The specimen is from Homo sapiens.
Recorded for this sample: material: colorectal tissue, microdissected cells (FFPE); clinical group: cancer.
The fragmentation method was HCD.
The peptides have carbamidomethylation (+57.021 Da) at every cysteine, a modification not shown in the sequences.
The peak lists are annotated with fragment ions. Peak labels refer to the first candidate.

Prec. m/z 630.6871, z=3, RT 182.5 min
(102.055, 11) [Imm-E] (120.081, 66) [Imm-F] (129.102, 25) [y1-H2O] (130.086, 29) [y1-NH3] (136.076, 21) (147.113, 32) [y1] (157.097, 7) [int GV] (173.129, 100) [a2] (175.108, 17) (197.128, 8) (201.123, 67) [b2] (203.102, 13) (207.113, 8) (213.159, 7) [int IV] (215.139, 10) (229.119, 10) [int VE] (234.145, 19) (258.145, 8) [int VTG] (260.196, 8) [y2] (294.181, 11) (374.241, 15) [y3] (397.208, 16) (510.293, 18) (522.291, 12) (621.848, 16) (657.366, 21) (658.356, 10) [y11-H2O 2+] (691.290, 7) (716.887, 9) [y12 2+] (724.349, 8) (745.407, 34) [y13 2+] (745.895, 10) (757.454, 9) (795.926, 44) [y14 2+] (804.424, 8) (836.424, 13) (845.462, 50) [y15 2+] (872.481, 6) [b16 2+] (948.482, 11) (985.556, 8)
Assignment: SIVTGVEQ(+0.98)GRLIFDNLK [0.80]; SIVTGVEQGRLIFDN(+0.98)LK [0.10]
The site of the modification is ambiguous.